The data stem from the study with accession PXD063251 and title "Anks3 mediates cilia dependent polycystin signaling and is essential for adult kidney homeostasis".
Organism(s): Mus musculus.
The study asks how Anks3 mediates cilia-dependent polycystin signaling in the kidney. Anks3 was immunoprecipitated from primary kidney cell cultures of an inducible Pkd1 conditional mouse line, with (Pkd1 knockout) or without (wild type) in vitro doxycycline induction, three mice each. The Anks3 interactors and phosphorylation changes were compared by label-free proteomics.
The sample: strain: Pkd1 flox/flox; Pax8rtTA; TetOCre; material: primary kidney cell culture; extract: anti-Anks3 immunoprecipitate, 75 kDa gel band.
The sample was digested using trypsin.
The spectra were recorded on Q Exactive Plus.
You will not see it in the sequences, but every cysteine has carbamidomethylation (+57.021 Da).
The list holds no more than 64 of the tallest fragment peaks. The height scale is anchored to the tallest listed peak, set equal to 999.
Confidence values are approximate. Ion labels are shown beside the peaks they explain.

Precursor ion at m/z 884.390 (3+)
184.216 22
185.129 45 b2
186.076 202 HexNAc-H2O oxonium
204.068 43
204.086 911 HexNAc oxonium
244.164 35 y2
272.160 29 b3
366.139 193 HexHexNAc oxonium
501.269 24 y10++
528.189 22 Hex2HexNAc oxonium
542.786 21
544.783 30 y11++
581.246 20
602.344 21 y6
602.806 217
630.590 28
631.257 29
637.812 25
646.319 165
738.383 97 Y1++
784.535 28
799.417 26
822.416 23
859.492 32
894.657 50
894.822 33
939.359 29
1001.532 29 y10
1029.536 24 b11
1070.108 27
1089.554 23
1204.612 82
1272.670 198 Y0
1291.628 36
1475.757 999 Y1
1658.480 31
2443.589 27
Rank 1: ALSPN[Glycan:HexNAc2Hex6]STISSAPK
Match confidence: 90%
Elemental formula: C106H179N17O60 | Intensity explained: 74% | Backbone bonds with an ion: 4 of 12 | Neutral mass: 2650.148 Da | Residues the ladder does not order: A1-L2, P4-T7, I8-A11, P12-K13